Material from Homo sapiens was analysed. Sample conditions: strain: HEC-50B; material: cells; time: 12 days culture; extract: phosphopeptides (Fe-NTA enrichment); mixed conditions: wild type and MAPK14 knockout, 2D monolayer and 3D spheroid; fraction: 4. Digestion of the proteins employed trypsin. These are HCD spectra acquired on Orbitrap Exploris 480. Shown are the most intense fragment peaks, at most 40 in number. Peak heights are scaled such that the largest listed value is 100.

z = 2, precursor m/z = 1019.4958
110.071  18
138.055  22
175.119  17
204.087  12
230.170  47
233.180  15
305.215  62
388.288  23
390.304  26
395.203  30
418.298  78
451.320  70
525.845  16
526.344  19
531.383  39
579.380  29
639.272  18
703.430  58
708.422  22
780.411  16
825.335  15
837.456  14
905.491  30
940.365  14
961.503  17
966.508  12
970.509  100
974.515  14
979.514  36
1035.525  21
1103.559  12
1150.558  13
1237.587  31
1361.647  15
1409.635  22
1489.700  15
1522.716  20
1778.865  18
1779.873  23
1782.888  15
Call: (tmtpro)-LLGDSDS(ph)EEEQK(tmtpro), probability 0.99
Modified residues: a TMTpro tag on the N-terminus, phosphorylation on S7 and a TMTpro tag on K12
Monoisotopic mass: 2036.9800 Da
Error: -1.5 ppm
Explained intensity: 64%
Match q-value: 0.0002
Species: Homo sapiens
Precursor neutral mass: 2036.977 Da
Assigned peaks: 305.215 (cleaved tag) | 390.304 (a1) | 418.298 (b1) | 451.320 (y1) | 531.383 (b2) | 579.380 (y2) | 703.430 (b4) | 708.422 (y3) | 837.456 (y4) | 905.491 (b6) | 966.508 (y5) | 970.509 (precursor-H3PO4²⁺) | 974.515 (b7-H3PO4) | 1035.525 (y6-H3PO4) | 1103.559 (b8-H3PO4) | 1150.558 (y7-H3PO4) | 1237.587 (y8-H3PO4) | 1361.647 (b10-H3PO4) | 1409.635 (y10-H3PO4) | 1489.700 (b11-H3PO4) | 1522.716 (y11-H3PO4)